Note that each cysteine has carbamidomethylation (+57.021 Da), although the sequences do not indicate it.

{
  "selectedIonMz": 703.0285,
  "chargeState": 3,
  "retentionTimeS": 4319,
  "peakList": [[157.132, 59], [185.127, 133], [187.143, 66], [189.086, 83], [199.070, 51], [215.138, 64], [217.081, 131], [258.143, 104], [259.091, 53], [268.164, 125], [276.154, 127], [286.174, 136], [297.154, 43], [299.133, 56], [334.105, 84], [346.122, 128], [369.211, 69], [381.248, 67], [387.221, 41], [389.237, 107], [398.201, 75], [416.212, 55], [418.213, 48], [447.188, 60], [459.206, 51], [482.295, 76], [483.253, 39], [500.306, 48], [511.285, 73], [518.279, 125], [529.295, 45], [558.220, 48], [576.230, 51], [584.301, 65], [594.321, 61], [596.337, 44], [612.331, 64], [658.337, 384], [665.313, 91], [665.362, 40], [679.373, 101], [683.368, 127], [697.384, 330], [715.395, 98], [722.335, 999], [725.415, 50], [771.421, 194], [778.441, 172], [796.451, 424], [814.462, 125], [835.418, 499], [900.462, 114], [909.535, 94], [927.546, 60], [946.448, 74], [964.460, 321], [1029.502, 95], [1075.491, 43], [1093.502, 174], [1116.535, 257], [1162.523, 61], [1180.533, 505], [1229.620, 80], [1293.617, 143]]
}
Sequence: IATLTGGTVISEEIGM(ox)ELEK
Match probability: 0.99
Formula: C90H155N21O34S
Matched intensity: 85%
Cleavages seen: 14 of 19
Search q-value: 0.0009
Termini: one end was not made by the enzyme
Peaks accounted for: a2 157.132 | b2 185.127 | internal-TL-28 187.143 | internal-SE-28 189.086 | internal-SE-18 199.070 | internal-TL 215.138 | internal-SE 217.081 | y2-18 258.143 | internal-EE 259.091 | b3-18 268.164 | y2 276.154 | b3 286.174 | internal-GM(ox)E 334.105 | internal-SEE 346.122 | b4-18 381.248 | internal-ATLT 387.221 | y3 389.237 | y7^2 418.213 | internal-EIGM(ox) 447.188 | internal-ISEE 459.206 | b5-18 482.295 | b5 500.306 | y4 518.279 | b7-18 596.337 | y6-64 658.337 | y5 665.313 | b8-18 697.384 | b8 715.395 | y6 722.335 | y7-64 771.421 | b9-18 796.451 | b9 814.462 | y7 835.418 | y8-64 900.462 | b10-18 909.535 | b10 927.546 | y8-18 946.448 | y8 964.460 | y9-64 1029.502 | y9-18 1075.491 | y9 1093.502 | y10-64 1116.535 | y10-18 1162.523 | y10 1180.533 | y11-64 1229.620 | y11 1293.617

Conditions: Protease: trypsin. Recorded with HCD fragmentation (instrument: Orbitrap Fusion Lumos).